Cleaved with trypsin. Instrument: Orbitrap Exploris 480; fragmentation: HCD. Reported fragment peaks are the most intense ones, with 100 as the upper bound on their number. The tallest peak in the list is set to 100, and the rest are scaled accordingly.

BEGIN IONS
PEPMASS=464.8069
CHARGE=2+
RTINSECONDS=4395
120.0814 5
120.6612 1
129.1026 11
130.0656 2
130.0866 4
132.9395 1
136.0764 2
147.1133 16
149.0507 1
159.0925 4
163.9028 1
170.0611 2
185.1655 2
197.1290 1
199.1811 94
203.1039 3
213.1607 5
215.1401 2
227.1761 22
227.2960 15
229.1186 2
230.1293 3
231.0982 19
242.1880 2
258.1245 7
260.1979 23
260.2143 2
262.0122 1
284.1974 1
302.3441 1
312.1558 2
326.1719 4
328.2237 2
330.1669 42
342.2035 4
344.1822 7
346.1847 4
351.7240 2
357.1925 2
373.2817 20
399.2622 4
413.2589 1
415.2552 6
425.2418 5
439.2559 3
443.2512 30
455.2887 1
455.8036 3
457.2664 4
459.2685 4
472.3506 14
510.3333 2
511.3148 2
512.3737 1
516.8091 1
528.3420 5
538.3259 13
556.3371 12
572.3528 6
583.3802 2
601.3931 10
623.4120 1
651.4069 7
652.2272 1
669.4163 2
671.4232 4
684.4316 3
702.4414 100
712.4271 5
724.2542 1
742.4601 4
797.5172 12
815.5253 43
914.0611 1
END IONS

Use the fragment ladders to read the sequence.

For the precursor at m/z 464.8069 in charge state 2+, the neutral mass is 927.599 Da.

Stepping through the y ions from the C-terminus, beginning from water plus a proton (19.018):
y1 147.1133: +128.0955 = K
y2 260.1979: +113.0846 = L/I
y3 373.2817: +113.0838 = L/I
y4 472.3506: +99.0689 = V
y5 601.3931: +129.0425 = E
y6 702.4414: +101.0483 = T
y7 815.5253: +113.0839 = L/I
The last y ion falls 113.08 short of MH+, which corresponds to L/I

Start at 1.007 (a proton) and follow the b series from the N-terminus:
b2 227.1761: +226.1688 = perhaps L/I + L/I
b3 328.2237: +101.0476 = T
b4 457.2664: +129.0427 = E
b5 556.3371: +99.0707 = V
b6 669.4163: +113.0792 = L/I
The whole peptide (MH+ - H2O) lies 241.18 above the last b ion, matching perhaps K + L/I (order unknown)

So the match is ILTEVLLK, and its mass works out to 927.600 Da. Note that the steps do not separate L from I.

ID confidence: 0.99
Marked peaks:
* 129.10 = y1-18
* 130.09 = y1-17
* 147.11 = y1
* 185.17 = internal VL-28
* 197.13 = internal LT-18
* 199.18 = a2
* 203.10 = internal TE-28
* 213.16 = internal VL
* 215.14 = internal LT
* 227.18 = b2
* 229.12 = internal EV
* 231.10 = internal TE
* 242.19 = y2-18
* 260.20 = y2
* 312.16 = internal TEV-18
* 326.17 = internal LTE-18
* 328.22 = b3
* 330.17 = internal TEV
* 342.20 = internal EVL
* 344.18 = internal LTE
* 351.72 = y6(2+)
* 373.28 = y3
* 399.26 = y7-18(2+)
* 439.26 = b4-18
* 443.25 = internal LTEV
* 455.29 = internal EVLL
* 455.80 = parent-18(2+)
* 457.27 = b4
* 472.35 = y4
* 528.34 = a5
* 538.33 = b5-18
* 556.34 = b5
* 583.38 = y5-18
* 601.39 = y5
* 651.41 = b6-18
* 669.42 = b6
* 684.43 = y6-18
* 702.44 = y6
* 797.52 = y7-18
* 815.53 = y7